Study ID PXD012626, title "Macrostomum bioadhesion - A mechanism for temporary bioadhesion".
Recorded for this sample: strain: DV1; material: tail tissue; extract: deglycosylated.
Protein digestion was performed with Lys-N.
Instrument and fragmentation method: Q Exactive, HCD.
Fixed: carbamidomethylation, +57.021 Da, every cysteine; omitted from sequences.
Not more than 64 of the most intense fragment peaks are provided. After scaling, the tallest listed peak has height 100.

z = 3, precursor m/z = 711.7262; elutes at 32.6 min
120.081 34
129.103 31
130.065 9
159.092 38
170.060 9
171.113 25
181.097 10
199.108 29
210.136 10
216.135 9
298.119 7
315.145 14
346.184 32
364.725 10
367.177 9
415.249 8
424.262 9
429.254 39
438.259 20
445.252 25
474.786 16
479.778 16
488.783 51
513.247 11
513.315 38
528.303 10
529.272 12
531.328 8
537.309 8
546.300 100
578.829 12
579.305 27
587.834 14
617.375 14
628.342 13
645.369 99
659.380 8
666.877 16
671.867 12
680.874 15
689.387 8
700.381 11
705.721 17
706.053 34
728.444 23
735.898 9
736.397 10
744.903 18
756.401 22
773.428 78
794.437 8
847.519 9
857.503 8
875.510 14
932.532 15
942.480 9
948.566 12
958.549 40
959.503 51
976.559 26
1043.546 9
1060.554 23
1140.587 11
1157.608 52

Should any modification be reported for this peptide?
Modifications to report: none.

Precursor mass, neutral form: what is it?
From (m/z − 1.00728) × 3 we get 2132.157 Da.

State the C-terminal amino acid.
That is asparagine (N).

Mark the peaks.
y3 346.18
y4 445.25
y5 546.30
y6 645.37
y7 773.43
y8 959.50
y9 1060.55
y10 1157.61
y10(2+) 579.31
b4 513.32
b6 728.44
b6(2+) 364.73
b7 875.51
b7(2+) 438.26
b8 976.56
b8(2+) 488.78
b9(2+) 537.31
b10(2+) 587.83
b11(2+) 680.87
b12(2+) 744.90
b13(2+) 794.44
y5-NH3 529.27
y6-NH3 628.34
y7-NH3 756.40
y8-NH3 942.48
y10-NH3 1140.59
b7-H2O 857.50
b7-H2O(2+) 429.25
b8-H2O 958.55
b8-H2O(2+) 479.78
b9-H2O(2+) 528.30
b10-H2O(2+) 578.83
b11-H2O(2+) 671.87
b12-H2O(2+) 735.90
b12-NH3(2+) 736.40
a7 847.52
a8 948.57
p-H2O(3+) 705.72
p-NH3(3+) 706.05
internal TP-CO 171.11
internal TP-H2O 181.10
internal TP 199.11
internal SK 216.14
internal WQ 315.15
internal PTWQ 513.25
immonium F 120.08
immonium W 159.09

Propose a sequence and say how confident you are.
KRLDSKFTPTWQVTVGRN
Posterior probability: 0.99

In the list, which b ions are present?
b4, b6, b7, b8, b9, b10, b11, b12 and b13.